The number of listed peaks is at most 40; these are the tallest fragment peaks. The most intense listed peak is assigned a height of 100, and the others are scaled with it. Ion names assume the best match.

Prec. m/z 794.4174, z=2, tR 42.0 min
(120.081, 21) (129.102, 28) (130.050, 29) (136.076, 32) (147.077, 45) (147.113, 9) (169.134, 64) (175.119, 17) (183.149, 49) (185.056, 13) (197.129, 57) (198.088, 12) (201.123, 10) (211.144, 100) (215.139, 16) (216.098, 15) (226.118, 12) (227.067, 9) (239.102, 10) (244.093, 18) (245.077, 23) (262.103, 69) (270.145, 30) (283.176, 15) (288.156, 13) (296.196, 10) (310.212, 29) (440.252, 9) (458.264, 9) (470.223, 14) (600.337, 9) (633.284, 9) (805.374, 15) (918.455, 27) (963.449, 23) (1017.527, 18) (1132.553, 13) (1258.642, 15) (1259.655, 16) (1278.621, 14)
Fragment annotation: 147.077 -> y1 | 262.103 -> y2 | 1278.621 -> y11 | 211.144 -> b2 | 310.212 -> b3 | 130.050 -> y1-17 | 244.093 -> y2-18 | 245.077 -> y2-17 | 183.149 -> a2 | 169.134 -> PV-28 internal | 197.129 -> PV internal | 470.223 -> PEDK internal | 633.284 -> PEDKY internal | 136.076 -> immonium Y
Assignment: IPVPEDKYTALVDQ (confidence 0.70) or anything else (confidence 0.30)
Neutral mass: 1586.820 Da

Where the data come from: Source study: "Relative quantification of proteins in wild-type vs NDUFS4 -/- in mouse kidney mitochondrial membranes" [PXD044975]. organism=Mus musculus. Recorded for this sample: material: kidney mitochondrial membranes; genotype: wild type; health: healthy; time: age 4-5 weeks. Protein cleavage by trypsin. Recorded with HCD fragmentation (instrument: Q Exactive HF).